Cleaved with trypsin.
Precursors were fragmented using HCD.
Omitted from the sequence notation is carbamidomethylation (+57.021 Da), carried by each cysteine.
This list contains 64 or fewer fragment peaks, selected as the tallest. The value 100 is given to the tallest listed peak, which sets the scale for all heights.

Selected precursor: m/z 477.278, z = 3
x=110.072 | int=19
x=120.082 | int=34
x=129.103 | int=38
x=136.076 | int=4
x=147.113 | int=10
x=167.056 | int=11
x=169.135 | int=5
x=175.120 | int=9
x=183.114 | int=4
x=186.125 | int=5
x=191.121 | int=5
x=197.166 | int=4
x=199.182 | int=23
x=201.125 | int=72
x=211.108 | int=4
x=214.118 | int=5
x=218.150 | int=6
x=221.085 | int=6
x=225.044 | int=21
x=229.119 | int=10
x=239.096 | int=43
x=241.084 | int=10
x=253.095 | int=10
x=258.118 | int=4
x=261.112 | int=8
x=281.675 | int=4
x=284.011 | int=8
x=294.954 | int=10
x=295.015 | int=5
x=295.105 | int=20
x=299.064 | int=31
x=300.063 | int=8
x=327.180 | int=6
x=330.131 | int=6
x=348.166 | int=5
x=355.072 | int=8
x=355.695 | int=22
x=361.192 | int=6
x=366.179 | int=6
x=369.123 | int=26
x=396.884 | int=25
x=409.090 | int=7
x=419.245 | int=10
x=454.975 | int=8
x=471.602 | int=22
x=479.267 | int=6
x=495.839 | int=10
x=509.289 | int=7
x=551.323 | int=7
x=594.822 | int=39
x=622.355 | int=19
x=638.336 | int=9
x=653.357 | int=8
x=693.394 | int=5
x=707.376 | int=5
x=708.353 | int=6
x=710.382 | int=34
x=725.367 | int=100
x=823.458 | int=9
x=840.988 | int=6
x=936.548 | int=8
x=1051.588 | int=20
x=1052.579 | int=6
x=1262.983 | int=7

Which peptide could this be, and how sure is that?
{"KLHDLLGPHMLR": "99%"}

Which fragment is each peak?
immonium H at 110.072, y1 at 175.120, y5^2+ at 327.180, y6^2+ at 355.695, int(LHD) at 366.179, y10^3+ at 396.884, y3 at 419.245, parent-NH3^3+ at 471.602, int(LHDL) at 479.267, y10^2+ at 594.822, y5 at 653.357, y6 at 710.382, y7 at 823.458, y8 at 936.548, y9 at 1051.588